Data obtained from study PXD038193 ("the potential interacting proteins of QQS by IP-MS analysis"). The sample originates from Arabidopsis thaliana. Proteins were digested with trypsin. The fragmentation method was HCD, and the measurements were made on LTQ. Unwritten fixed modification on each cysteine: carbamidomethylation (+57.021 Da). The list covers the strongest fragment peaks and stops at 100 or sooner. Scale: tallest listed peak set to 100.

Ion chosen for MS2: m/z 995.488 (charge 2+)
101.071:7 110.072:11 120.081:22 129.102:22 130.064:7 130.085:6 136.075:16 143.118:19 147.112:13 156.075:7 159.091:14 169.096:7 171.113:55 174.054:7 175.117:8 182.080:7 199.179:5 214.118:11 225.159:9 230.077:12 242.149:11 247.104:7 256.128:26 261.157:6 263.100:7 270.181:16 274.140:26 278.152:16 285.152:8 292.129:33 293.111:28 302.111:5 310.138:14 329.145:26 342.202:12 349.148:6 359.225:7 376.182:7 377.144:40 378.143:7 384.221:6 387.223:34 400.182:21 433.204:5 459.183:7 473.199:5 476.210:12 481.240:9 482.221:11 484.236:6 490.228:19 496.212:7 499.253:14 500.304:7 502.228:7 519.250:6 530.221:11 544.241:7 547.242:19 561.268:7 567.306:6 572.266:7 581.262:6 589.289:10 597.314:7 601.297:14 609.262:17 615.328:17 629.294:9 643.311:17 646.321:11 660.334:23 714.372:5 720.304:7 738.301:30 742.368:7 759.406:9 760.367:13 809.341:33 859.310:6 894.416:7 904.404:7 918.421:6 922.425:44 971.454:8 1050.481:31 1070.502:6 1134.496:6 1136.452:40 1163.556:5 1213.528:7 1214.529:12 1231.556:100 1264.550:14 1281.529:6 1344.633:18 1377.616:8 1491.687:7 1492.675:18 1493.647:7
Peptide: VAVNDFLPSESAHEAIQY (confidence 90%)
Chemical formula: C89H132N22O30
Monoisotopic mass: 1988.9480 Da
Share of listed intensity explained: 44%
Backbone bonds with an ion: 11 of 17
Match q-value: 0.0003
Protein: Soluble inorganic pyrophosphatase 3 (PPA3, O82793)
Residues: 184-201
Observed mass: 1988.961 Da
What each peak is:
m/z 101.071: imm(Q)
m/z 110.072: imm(H)
m/z 120.081: imm(F)
m/z 136.075: imm(Y)
m/z 143.118: a2+
m/z 171.113: b2+
m/z 182.080: y1+
m/z 270.181: b3+
m/z 285.152: internal AVN
m/z 292.129: y2-H2O+
m/z 293.111: y2-NH3+
m/z 310.138: y2+
m/z 329.145: internal VND
m/z 377.144: internal NDF
m/z 384.221: b4+
m/z 400.182: internal AVND
m/z 476.210: internal VNDF
m/z 481.240: b5-H2O+
m/z 482.221: b5-NH3+
m/z 490.228: internal NDFL
m/z 499.253: b5+
m/z 609.262: internal PSESAH
m/z 629.294: b6-NH3+
m/z 646.321: b6+
m/z 742.368: b7-NH3+
m/z 759.406: b7+
m/z 760.367: y6+
m/z 918.421: y8+
m/z 1134.496: y10+
m/z 1213.528: y11-H2O+
m/z 1214.529: y11-NH3+
m/z 1231.556: y11+
m/z 1344.633: y12+
m/z 1491.687: y13+